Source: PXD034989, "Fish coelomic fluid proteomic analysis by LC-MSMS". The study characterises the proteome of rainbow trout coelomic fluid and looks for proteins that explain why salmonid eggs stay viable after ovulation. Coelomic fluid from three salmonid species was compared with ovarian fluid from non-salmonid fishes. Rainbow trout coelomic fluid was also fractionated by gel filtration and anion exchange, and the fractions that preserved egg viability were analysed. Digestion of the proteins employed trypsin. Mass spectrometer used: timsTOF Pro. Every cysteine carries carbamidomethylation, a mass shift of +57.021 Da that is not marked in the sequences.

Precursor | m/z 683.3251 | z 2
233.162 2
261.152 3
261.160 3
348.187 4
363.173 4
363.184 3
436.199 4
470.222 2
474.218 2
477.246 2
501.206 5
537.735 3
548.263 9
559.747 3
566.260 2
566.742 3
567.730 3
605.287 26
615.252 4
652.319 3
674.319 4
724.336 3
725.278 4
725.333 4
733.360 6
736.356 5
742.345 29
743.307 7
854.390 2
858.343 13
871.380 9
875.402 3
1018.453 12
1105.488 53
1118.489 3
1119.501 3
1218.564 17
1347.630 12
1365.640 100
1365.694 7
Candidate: FISFEHGGQDTK
Match probability: 99%
Explained intensity: 78%
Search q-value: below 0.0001
Residues whose order the peaks leave open: T11-K12
What each peak is: 233.162 (a2); 261.160 (b2); 348.187 (b3); 363.184 (y3); 436.199 (y8^2+); 474.218 (y4-17); 477.246 (b4-18); 501.206 (SFEH internal); 548.263 (y5); 559.747 (b10^2+); 605.287 (y6); 674.319 (parent-18^2+); 724.336 (y7-18); 725.333 (y7-17); 742.345 (y7); 871.380 (y8); 875.402 (b8); 1018.453 (y9); 1105.488 (y10); 1118.489 (b10); 1119.501 (b10 iso1); 1218.564 (y11); 1365.640 (parent)